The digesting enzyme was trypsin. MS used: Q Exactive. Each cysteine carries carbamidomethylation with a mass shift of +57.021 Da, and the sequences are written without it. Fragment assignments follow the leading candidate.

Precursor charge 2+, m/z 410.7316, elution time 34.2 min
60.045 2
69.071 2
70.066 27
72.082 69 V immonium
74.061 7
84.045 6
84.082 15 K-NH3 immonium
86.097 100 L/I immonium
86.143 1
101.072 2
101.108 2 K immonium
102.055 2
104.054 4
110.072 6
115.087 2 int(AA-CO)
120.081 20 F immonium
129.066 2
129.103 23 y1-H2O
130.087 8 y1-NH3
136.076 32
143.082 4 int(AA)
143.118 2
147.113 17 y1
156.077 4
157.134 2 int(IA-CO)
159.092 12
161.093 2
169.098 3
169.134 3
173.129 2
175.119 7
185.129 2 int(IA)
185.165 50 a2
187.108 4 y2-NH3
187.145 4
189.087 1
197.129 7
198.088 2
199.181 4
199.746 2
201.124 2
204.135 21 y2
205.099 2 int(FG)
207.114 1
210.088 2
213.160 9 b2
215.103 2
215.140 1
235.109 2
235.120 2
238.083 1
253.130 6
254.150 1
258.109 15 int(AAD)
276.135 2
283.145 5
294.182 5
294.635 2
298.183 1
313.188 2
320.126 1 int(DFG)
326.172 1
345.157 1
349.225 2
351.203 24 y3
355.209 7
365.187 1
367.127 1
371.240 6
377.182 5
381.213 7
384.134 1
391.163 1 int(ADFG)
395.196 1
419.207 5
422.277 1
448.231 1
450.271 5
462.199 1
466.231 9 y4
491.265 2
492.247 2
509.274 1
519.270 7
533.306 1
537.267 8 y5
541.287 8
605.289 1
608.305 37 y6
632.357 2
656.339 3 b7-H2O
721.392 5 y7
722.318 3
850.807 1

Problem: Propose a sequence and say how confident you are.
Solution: VIAADFGK (prob. 99%)

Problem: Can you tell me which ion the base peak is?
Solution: Ion L/I immonium is the peak at m/z 86.097: the immonium ion of leucine or isoleucine.

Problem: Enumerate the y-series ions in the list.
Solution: y1, y2, y3, y4, y5, y6 and y7.